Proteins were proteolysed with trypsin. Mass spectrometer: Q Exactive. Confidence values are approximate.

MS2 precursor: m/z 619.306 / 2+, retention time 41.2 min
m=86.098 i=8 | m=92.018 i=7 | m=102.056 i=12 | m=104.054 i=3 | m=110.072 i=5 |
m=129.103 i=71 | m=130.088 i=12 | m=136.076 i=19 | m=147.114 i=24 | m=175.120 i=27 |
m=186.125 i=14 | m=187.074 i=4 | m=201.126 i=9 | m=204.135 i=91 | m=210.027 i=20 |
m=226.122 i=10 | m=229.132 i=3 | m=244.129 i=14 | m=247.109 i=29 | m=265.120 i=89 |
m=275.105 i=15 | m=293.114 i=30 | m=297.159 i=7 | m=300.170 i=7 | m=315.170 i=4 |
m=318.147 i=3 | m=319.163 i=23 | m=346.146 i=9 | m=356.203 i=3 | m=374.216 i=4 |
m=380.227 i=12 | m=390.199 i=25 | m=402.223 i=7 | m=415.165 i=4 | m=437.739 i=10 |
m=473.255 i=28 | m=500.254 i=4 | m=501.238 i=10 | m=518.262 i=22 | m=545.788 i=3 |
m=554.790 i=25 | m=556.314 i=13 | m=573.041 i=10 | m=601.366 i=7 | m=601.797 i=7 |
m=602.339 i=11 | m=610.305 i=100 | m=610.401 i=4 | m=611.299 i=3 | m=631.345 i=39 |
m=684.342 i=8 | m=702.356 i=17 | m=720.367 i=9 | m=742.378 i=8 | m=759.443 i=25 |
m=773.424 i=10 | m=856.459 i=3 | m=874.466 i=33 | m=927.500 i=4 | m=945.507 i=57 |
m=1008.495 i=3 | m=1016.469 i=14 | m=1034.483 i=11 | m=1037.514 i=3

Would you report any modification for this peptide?
No, none to report.

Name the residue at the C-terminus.
Lysine [K].

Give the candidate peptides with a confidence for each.
EYADKLQADGK
Confidence: confident

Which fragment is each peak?
86.10: imm(L/I)
102.06: a(1)
129.10: y(1)-H2O
130.09: y(1)-NH3
136.08: imm(Y)
147.11: y(1)
186.13: y(2)-H2O
187.07: internal-AD
204.14: y(2)
244.13: internal-DK
265.12: a(2)
275.11: b(2)-H2O
293.11: b(2)
315.17: internal-ADK
319.16: y(3)
346.15: b(3)-H2O
380.23: y(7)^2
390.20: y(4)
437.74: y(8)^2
473.26: y(9)^2
500.25: y(5)-H2O
501.24: y(5)-NH3
518.26: y(5)
545.79: y(10)-H2O^2
554.79: y(10)^2
610.31: parent-H2O^2
631.35: y(6)
702.36: b(6)-H2O
720.37: b(6)
759.44: y(7)
856.46: y(8)-H2O
874.47: y(8)
927.50: y(9)-H2O
945.51: y(9)
1016.47: b(9)-H2O
1034.48: b(9)

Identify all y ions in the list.
y1, y2, y3, y4, y5, y6, y7, y8, y9 and y10.

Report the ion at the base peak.
The ion parent-H2O^2 accounts for m/z 610.305: the whole peptide after loss of water.

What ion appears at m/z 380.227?
Assignment for m/z 380.227: y(7)^2, i.e. the last 7 residues (KLQADGK), charge 2+.

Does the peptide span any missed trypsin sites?
1 (after K5).